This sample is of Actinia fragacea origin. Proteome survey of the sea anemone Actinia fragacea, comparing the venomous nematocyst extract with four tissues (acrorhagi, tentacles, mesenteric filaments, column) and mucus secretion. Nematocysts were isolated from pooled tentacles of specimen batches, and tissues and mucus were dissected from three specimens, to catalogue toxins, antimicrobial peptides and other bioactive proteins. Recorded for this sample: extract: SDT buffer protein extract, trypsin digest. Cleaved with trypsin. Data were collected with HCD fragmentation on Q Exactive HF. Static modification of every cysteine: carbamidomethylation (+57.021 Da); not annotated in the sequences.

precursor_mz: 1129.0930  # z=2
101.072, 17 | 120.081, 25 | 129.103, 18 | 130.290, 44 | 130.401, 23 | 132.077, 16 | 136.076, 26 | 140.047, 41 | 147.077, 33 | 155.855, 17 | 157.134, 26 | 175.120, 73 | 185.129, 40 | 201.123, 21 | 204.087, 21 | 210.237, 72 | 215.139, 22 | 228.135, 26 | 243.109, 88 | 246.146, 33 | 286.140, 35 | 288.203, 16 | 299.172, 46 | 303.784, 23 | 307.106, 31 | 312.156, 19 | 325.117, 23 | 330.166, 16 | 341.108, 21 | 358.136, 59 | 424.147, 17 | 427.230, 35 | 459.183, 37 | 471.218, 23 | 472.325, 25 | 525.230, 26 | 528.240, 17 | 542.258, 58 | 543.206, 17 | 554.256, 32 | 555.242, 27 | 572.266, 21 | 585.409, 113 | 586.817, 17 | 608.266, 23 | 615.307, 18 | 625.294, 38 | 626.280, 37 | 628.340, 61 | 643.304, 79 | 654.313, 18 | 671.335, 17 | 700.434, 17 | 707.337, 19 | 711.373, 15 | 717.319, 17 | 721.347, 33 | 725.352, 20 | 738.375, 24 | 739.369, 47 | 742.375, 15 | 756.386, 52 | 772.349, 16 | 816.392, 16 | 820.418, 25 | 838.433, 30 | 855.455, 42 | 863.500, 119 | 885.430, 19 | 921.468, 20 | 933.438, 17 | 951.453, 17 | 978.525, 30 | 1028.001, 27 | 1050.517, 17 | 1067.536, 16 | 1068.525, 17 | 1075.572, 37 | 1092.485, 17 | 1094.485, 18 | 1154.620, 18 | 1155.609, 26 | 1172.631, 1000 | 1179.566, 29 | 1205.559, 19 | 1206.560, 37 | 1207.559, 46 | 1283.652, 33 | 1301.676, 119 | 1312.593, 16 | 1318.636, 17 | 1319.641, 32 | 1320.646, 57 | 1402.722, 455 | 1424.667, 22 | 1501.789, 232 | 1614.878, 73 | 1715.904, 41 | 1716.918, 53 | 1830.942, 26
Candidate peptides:
1. ALNQDTLVTEPPDYDLALLR	very strong
Share of listed intensity explained: 73% | Cleavages seen: 17 of 19 | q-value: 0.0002 | Source protein: Serine protease hepsin-like (LOC116303580, A0A6P8IQ33) | Position in protein: 159-178 | Measured neutral mass: 2256.171 Da
Annotated peaks:
immonium Q: 101.072
immonium Y: 136.076
a2: 157.134
y1: 175.120
b2: 185.129
int(VT): 201.123
int(TL): 215.139
int(LN): 228.135
int(NQ): 243.109
y2: 288.203
b3: 299.172
int(DTL-H2O): 312.156
int(DTL): 330.166
int(NQD): 358.136
b4: 427.230
int(NQDT): 459.183
int(LNQD): 471.218
y4: 472.325
b5-NH3: 525.230
b5: 542.258
y5: 585.409
y10++: 586.817
a6: 615.307
b6-H2O: 625.294
b6-NH3: 626.280
b6: 643.304
y6: 700.434
b7-H2O: 738.375
b7-NH3: 739.369
b7: 756.386
b8-NH3: 838.433
b8: 855.455
y7: 863.500
y8: 978.525
b10-H2O: 1067.536
b10-NH3: 1068.525
y9: 1075.572
y10-H2O: 1154.620
y10-NH3: 1155.609
y10: 1172.631
y11-H2O: 1283.652
y11: 1301.676
y12: 1402.722
y13: 1501.789
y14: 1614.878
y15: 1715.904
y15 13C: 1716.918
y16: 1830.942